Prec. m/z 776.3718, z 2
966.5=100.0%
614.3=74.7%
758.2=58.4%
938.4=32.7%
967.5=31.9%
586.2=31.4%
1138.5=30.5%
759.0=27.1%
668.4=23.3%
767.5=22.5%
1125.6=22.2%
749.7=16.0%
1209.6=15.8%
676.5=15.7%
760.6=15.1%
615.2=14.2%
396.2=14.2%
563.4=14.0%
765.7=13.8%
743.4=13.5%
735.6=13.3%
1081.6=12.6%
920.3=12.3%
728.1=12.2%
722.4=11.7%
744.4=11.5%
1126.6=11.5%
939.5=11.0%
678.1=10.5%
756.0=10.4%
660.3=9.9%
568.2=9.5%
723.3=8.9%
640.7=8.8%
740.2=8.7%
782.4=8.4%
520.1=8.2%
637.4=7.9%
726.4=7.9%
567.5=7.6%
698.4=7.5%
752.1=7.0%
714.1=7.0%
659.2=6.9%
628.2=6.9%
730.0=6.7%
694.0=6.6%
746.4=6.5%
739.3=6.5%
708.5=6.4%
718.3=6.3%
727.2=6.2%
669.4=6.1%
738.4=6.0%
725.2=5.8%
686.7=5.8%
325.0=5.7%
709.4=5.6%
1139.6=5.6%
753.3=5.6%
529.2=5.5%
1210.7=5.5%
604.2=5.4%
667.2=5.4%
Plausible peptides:
  EAAAAGDPSPAPPSGTR	very strong, 99%
Molecular formula: C64H102N20O25
Monoisotopic mass: 1550.7325 Da
Bond coverage: 7 of 16
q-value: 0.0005
Stretches of unproven order: E1-A2, P8-S9, P10-A11, P12-R17
Ion assignments: 325.0 [b4-H2O] | 396.2 [b5-H2O] | 568.2 [b7-H2O] | 586.2 [b7] | 614.3 [y6] | 615.2 [y6 13C] | 668.4 [y7-NH3] | 669.4 [y7-NH3 13C] | 676.5 [y15(2+)] | 767.5 [parent-H2O(2+)] | 782.4 [y8] | 920.3 [b11-H2O] | 938.4 [b11] | 939.5 [b11 13C] | 966.5 [y10] | 967.5 [y10 13C] | 1081.6 [y11] | 1138.5 [y12] | 1139.6 [y12 13C] | 1209.6 [y13] | 1210.7 [y13 13C]

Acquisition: Protease for the digest: trypsin. The experiment used CID for fragmentation. Fragment tolerance: 0.5 m/z.